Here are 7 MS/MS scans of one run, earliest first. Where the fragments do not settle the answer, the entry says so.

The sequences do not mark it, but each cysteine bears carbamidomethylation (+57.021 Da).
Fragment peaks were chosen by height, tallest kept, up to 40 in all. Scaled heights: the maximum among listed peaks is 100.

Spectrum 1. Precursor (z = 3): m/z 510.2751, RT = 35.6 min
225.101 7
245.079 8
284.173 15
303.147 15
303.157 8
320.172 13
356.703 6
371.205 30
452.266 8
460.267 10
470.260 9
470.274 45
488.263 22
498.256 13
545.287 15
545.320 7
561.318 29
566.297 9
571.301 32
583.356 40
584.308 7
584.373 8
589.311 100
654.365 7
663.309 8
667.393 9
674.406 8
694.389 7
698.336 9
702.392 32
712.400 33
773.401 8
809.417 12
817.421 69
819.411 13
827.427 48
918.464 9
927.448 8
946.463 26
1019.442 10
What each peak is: 284.173 = y2; 371.205 = y3; 470.274 = y4; 583.356 = y5; 712.400 = y6; 356.703 = y6++; 827.427 = y7; 320.172 = b2; 488.263 = b4; 589.311 = b5; 702.392 = b6; 817.421 = b7; 946.463 = b8; 452.266 = y4-H2O; 694.389 = y6-H2O; 809.417 = y7-H2O; 303.147 = b2-NH3; 571.301 = b5-H2O; 460.267 = a4; 561.318 = a5; 918.464 = a8; 225.101 = int. SH; 245.079 = int. DE; 498.256 = int. PATLD
First choice: YRPATLDELVSHK
Est. probability: 0.99
Alternative assignments: none close
Error: -0.7 ppm

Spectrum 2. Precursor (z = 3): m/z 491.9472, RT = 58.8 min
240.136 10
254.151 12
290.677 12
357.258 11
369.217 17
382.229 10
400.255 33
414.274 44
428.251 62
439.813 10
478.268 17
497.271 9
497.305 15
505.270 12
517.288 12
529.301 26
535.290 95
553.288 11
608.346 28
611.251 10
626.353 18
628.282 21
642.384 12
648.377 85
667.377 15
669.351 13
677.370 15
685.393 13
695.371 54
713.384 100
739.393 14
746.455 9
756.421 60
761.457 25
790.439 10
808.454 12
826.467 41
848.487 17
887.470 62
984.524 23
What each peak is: 478.268 = y4; 535.290 = y5; 648.377 = y6; 761.457 = y7; 848.487 = y8; 428.251 = b4; 626.353 = b6; 713.384 = b7; 826.467 = b8; 517.288 = y5-H2O; 254.151 = b5-H2O++; 608.346 = b6-H2O; 695.371 = b7-H2O; 808.454 = b8-H2O; 400.255 = a4; 685.393 = a7
First choice: KGEIPTSILGTVMK
Est. probability: 0.60
Alternative assignments: KGEIPTSLLGTVMK - 0.30

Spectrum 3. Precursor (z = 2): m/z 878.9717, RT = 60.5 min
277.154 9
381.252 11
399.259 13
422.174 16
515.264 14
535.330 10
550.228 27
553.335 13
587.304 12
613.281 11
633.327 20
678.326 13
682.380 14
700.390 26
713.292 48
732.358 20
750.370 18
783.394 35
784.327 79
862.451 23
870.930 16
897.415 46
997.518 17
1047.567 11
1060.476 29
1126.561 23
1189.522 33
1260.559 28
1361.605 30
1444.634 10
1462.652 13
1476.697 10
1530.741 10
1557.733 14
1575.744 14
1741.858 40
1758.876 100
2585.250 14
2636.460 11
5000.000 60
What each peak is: 515.264 = y4
First choice: LQVFQNAVQITDPQR
Est. probability: 0.60
Alternative assignments: none close

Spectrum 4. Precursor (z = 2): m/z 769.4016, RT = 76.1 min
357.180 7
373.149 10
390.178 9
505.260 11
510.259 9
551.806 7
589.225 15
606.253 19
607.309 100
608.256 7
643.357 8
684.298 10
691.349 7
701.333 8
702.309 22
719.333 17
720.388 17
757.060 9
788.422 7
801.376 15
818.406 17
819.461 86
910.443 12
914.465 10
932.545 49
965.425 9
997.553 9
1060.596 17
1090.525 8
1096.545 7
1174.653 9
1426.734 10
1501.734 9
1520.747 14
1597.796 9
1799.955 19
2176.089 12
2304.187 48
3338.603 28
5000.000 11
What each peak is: 510.259 = y4; 607.309 = y5; 720.388 = y6; 819.461 = y7; 932.545 = y8; 1060.596 = y9; 1174.653 = y10; 606.253 = b5; 719.333 = b6; 818.406 = b7; 589.225 = b5-NH3; 701.333 = b6-H2O; 702.309 = b6-NH3; 801.376 = b7-NH3; 914.465 = b8-NH3; 390.178 = int. FNQ
First choice: DTFNQIVIPSFEK
Est. probability: 0.99
Alternative assignments: none close
Error: +4.1 ppm

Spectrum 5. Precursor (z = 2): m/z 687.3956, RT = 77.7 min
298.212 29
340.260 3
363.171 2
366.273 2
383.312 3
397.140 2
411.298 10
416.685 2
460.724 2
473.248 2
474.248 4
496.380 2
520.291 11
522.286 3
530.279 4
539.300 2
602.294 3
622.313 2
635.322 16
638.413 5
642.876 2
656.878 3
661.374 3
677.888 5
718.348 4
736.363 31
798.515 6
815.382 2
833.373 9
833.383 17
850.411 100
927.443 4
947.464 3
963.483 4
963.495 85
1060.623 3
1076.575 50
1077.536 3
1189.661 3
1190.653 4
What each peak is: 520.291 = y4; 635.322 = y5; 736.363 = y6; 850.411 = y7; 963.495 = y8; 1076.575 = y9; 1189.661 = y10; 298.212 = b3; 411.298 = b4; 638.413 = b6; 718.348 = y6-H2O; 833.383 = y7-NH3; 473.248 = y8-H2O++; 530.279 = y9-NH3++; 642.876 = y11-H2O++; 340.260 = int. LLL
First choice: ALLLLNTDTLMR
Est. probability: 0.99
Alternative assignments: none close
Error: +1.3 ppm

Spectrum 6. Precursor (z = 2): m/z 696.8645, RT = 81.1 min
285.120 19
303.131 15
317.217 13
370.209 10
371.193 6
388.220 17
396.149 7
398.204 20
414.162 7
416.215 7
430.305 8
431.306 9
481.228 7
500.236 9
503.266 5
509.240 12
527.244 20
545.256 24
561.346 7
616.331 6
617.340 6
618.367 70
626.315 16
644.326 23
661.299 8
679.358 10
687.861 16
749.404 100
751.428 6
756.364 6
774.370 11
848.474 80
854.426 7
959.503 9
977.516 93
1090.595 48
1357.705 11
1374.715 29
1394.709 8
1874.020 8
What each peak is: 317.217 = y3; 430.305 = y4; 561.346 = y5; 618.367 = y6; 749.404 = y7; 848.474 = y8; 977.516 = y9; 1090.595 = y10; 303.131 = b4; 416.215 = b5; 545.256 = b6; 644.326 = b7; 959.503 = y9-H2O; 616.331 = y12-NH3++; 285.120 = b4-H2O; 398.204 = b5-H2O; 527.244 = b6-H2O; 626.315 = b7-H2O; 388.220 = a5; 687.861 = p-H2O++
First choice: SGGTLEVMGMLLGK
Est. probability: 0.99
Alternative assignments: none close
Error: -0.6 ppm

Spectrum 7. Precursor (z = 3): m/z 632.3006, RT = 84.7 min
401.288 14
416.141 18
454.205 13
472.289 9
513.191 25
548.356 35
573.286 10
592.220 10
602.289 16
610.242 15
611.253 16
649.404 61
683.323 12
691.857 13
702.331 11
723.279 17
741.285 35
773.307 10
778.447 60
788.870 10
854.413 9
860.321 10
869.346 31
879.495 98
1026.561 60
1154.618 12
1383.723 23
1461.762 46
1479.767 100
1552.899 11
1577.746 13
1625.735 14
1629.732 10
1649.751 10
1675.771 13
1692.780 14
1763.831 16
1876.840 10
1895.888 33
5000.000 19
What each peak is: 401.288 = y3; 548.356 = y4; 649.404 = y5; 778.447 = y6; 879.495 = y7; 1026.561 = y8; 1154.618 = y9; 691.857 = y11++; 1479.767 = y12; 416.141 = b4; 513.191 = b5; 610.242 = b6; 741.285 = b7; 869.346 = b8; 1461.762 = y12-H2O; 723.279 = b7-H2O; 702.331 = int. PPMQFT
First choice: ADNDPPMQFTETFLLR
Est. probability: 0.90
Alternative assignments: none close
Error: -6.9 ppm

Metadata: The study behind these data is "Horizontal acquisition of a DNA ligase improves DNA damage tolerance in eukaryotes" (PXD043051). Organism of origin: Adineta vaga. Peptides were generated by digestion with trypsin. The instrument used was timsTOF Pro.